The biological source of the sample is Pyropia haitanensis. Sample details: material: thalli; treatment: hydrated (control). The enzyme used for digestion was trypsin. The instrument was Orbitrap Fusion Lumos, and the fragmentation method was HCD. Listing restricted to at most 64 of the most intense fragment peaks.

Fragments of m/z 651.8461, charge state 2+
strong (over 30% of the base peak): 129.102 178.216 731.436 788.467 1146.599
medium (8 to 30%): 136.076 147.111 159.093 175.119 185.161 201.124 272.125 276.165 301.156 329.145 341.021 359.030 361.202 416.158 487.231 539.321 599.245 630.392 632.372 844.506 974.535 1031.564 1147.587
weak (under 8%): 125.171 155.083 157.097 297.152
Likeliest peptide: GVDGWGTQLLTR 99%
Mods: none
Calculated monoisotopic mass: 1301.6728 Da
Mass error: +3.7 ppm
Share of listed intensity explained: 60%
Bond coverage: 8 of 11
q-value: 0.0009
Source protein: Uncharacterized protein (I4F81_010250, A0ACC3CC44)
Precursor neutral mass: 1301.678 Da
Residues the ladder does not order: G1-V2, Q8-L10
Assignments: y7 (788.467), y6 (731.436), a2 (129.102), y10 (1146.599), y9 (1031.564), y8 (974.535), imm W (159.093), y1 (175.119), DGWG internal (416.158), y5 (630.392), b3 (272.125), b4 (329.145), y2 (276.165), b2 (157.097)